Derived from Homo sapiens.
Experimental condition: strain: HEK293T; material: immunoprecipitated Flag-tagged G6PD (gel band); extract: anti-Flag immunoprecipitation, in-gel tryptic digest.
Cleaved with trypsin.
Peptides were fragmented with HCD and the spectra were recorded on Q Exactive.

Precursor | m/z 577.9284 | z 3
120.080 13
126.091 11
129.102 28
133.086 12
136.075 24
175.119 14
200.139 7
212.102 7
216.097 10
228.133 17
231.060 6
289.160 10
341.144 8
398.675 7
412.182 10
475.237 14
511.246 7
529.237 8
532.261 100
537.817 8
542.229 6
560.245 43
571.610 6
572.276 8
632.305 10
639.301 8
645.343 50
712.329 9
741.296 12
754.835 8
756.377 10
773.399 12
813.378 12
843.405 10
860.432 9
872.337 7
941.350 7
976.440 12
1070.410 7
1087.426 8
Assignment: NIHESC(cam)MSQIGWNR
Conf.: 0.99
Chemical formula: C71H110N24O23S2
Theoretical neutral mass: 1730.7617 Da
Precursor mass error: +1.0 ppm
Backbone bonds with an ion: 9 of 13
From protein: Glucose-6-phosphate 1-dehydrogenase (G6PD, P11413)
Location: 153-166
Taxon: Homo sapiens
Precursor neutral mass: 1730.763 Da
Fragment matches: y1 175.12, a2 200.14, int SQ 216.10, b2 228.13, y2 289.16, y3 475.24, y4 532.26, y5 645.34, b6 741.30, y6-NH3 756.38, y6 773.40, y7-NH3 843.41, y7 860.43, b7 872.34, b8-H2O 941.35, b9-NH3 1070.41, b9 1087.43